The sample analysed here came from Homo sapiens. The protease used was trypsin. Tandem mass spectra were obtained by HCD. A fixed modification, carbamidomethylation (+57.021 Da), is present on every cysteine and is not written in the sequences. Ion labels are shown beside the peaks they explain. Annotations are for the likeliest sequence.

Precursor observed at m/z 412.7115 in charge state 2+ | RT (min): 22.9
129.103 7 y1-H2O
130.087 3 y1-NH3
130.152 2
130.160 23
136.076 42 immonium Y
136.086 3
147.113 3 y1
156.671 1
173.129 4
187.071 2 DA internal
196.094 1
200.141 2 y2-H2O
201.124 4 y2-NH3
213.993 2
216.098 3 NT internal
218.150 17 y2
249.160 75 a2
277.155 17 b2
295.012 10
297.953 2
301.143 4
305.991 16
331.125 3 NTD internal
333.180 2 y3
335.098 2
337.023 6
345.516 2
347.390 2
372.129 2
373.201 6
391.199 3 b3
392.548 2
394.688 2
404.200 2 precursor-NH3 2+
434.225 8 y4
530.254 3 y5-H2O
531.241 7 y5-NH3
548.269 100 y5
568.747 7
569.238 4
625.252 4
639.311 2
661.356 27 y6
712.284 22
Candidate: YINTDAK [99%]
Mods: none
Theoretical neutral mass: 823.4076 Da
Share of listed intensity explained: 72%
Bonds covered: 6 of 6
From protein: Short transient receptor potential channel 4-associated protein (TRPC4AP, Q8TEL6)
Protein positions: 603-609
Organism: Homo sapiens